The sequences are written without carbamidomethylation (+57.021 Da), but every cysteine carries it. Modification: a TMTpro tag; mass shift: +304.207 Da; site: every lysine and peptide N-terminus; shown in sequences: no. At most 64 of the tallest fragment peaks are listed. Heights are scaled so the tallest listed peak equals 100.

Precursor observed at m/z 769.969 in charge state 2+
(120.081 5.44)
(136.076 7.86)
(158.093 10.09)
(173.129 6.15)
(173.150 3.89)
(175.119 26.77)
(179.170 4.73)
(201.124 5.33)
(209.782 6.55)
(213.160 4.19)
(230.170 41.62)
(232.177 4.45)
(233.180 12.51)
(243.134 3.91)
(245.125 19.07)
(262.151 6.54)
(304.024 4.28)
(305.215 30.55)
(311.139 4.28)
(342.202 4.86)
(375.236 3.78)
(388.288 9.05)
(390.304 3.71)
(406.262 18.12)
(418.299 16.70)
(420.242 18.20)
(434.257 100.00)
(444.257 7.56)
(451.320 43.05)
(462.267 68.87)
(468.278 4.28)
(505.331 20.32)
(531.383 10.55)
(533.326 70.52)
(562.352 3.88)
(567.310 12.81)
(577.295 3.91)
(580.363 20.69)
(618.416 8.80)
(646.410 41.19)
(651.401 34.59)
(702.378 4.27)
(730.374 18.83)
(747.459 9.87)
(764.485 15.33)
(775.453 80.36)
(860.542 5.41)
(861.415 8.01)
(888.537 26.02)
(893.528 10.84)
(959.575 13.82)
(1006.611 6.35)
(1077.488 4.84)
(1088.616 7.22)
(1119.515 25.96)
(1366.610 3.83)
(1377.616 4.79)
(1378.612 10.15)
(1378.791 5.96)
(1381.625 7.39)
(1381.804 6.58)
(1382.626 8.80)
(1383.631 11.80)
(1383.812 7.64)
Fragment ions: y1 +K (451.320), y2 +E (580.363), y3 +A (651.401), y4 +I (764.485), y5 +E (893.528), y6 +I (1006.611), b1 +E (434.257), b2 +V (533.326), b3 +I (646.410), b4 +E (775.453), b5 +I (888.537), b6 +A (959.575), b7 +E (1088.616), y2-18 (562.352), y4-17 (747.459), a1 (406.262), a2 (505.331), a3 (618.416), a5 (860.542), VI internal (213.160), IE internal (243.134), VIE internal (342.202), tag ion (305.215)
Putative peptide: EVIEIAEK (confidence 99%)
Modified residues: only the fixed ones
Formula: C57[13C]14H121N11[15N]4O21
Calculated mass: 1537.9213 Da
Intensity explained: 56%
Bond coverage: 7 of 7
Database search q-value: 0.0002
Protein: Phytanoyl-CoA dioxygenase, peroxisomal (Phyh, P57093)
Location: 303-310
Protein's organism: Rattus norvegicus

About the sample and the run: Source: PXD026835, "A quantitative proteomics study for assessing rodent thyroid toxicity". The material is from Rattus norvegicus. Conditions of this sample: strain: Wistar (RjHan:WI), male; material: liver; fraction: 1. Peptides were produced with trypsin as the protease. Mass spectrometer Q Exactive HF, fragmentation HCD.